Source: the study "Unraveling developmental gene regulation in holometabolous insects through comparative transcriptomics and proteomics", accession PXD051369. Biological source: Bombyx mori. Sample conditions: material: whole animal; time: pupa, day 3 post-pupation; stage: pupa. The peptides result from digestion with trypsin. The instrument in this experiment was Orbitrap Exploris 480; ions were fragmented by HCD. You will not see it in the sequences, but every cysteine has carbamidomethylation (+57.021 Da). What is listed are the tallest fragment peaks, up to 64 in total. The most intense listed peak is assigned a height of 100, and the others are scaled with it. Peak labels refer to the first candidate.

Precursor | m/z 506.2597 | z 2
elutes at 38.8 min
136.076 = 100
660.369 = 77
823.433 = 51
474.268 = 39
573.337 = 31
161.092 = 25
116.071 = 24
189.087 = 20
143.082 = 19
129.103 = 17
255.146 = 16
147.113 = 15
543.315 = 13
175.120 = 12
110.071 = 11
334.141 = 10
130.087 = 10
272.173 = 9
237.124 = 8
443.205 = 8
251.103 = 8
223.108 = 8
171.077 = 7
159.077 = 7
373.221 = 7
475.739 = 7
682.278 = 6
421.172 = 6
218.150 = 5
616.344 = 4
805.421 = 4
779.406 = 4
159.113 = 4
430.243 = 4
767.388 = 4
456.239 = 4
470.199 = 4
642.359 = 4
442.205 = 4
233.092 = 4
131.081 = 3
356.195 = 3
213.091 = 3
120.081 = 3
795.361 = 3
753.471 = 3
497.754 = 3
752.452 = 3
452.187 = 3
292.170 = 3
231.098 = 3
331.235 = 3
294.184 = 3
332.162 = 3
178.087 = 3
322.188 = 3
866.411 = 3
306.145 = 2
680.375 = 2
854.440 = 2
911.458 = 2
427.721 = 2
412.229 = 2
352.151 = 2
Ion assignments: 175.12 (y1+ +R), 272.17 (y2+ +P), 373.22 (y3+ +T), 474.27 (y4+ +T), 573.34 (y5+ +V), 660.37 (y6+ +S), 823.43 (y7+ +Y), 189.09 (b2+ +ST), 352.15 (b3+ +Y), 255.15 (y2-NH3+), 356.20 (y3-NH3+), 642.36 (y6-H2O+), 805.42 (y7-H2O+), 171.08 (b2-H2O+), 334.14 (b3-H2O+), 421.17 (b4-H2O+), 161.09 (a2+), 223.11 (int(YS-CO)), 233.09 (int(YS-H2O)), 251.10 (int(YS)), 136.08 (imm Y)
Peptide call: STYSVTTPR, probability 99%
Mods: none | Monoisotopic mass: 1010.5033 Da | Error: +1.6 ppm | Bonds covered: 7 of 8 | Source protein: Uncharacterized protein (100216499, B7U2V3) | Residues: 16-24 | Organism: Bombyx mori | Observed mass: 1010.505 Da | Residues whose order the peaks leave open: S1-T2